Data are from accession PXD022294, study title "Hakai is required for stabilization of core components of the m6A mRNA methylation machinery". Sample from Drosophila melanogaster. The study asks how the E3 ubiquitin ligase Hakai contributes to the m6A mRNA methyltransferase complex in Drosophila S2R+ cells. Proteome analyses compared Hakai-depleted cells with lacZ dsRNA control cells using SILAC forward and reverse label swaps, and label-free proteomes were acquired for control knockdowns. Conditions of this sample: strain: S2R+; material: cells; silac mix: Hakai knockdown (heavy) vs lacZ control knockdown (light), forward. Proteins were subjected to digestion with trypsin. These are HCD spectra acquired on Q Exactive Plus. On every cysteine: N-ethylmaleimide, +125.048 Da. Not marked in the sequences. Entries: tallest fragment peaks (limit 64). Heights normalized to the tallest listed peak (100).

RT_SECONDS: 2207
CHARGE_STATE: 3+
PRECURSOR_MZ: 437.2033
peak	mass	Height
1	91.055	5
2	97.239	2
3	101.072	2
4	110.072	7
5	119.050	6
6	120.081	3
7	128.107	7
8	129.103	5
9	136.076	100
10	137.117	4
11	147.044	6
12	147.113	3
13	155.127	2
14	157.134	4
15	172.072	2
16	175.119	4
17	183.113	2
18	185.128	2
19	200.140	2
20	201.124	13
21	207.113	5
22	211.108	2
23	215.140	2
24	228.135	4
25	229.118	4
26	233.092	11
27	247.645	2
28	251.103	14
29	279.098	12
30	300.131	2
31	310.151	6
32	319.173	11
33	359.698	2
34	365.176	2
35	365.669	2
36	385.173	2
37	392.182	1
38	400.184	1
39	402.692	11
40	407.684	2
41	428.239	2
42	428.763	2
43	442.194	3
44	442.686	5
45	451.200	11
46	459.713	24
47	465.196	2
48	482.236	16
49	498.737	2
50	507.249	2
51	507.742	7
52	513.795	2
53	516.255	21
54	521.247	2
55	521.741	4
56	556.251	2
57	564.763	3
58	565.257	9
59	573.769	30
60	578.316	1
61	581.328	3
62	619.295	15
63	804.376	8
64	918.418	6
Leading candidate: YDLNGQHYGSR
Confidence: 99%
Competing matches: none in contention
Precursor mass error: +2.6 ppm; Share of listed intensity explained: 76%; Residues the ladder does not order: G5-Q6, G9-S10
Annotation: y1 = 175.119; y3 = 319.173; y4 = 482.236; y5 = 619.295; y5++ = 310.151; y7 = 804.376; y7++ = 402.692; y8 = 918.418; y8++ = 459.713; y9++ = 516.255; y10++ = 573.769; b2 = 279.098; b3 = 392.182; y6-H2O++ = 365.176; y6-NH3++ = 365.669; y8-NH3++ = 451.200; y9-H2O++ = 507.249; y9-NH3++ = 507.742; y10-H2O++ = 564.763; y10-NH3++ = 565.257; a2 = 251.103; int(NG) = 172.072; int(LN-CO) = 200.140; int(DL-CO) = 201.124; int(LN) = 228.135; int(DL) = 229.118; int(NGQ) = 300.131; int(DLNG) = 400.184; Q immonium = 101.072; H immonium = 110.072; Y immonium = 136.076